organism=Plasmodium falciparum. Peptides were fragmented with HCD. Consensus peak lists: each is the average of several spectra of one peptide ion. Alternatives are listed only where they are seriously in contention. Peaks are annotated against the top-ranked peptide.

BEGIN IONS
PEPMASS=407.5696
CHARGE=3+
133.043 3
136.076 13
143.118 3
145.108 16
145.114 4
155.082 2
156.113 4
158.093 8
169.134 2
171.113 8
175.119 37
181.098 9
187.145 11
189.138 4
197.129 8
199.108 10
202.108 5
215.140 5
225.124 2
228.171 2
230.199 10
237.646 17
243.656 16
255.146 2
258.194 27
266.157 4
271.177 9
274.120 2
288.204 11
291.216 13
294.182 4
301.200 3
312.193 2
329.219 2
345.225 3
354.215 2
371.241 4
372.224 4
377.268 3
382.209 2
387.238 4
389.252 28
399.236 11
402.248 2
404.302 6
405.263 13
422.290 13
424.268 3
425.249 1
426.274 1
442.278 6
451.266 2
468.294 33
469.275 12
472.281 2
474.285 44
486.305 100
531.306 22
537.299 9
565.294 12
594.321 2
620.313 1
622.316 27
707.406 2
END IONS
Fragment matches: {"y1": 175.119, "y2": 288.204, "y3": 389.252, "y4": 486.305, "y4(2+)": 243.656, "b1": 258.194, "b2": 405.263, "b3": 565.294, "b4": 622.316, "y1-17": 158.093, "y2-17": 271.177, "y3-18": 371.241, "y3-17": 372.224, "y4-18": 468.294, "y4-17": 469.275, "a1": 230.199, "a2": 377.268, "a3": 537.299, "a4": 594.321, "internal GL-28": 143.118, "internal GL": 171.113, "internal PT-18": 181.098, "internal TI-28": 187.145, "internal TI-18": 197.129, "internal PT": 199.108, "internal TI": 215.140, "internal LPT-18": 294.182, "internal LPT": 312.193, "immonium C(cam)": 133.043, "tag ion": 145.108}
Peptide candidates:
* (itraq4)-LFC(cam)GLPTIR (very high)
Modified residues: an iTRAQ 4-plex tag on the N-terminus and carbamidomethylation on C3; Molecular formula: C53[13C]3H93N14[15N]O13S; Monoisotopic mass: 1219.6869 Da; Bond coverage: 8 of 8; Taxon: Plasmodium falciparum; Residues the ladder does not order: none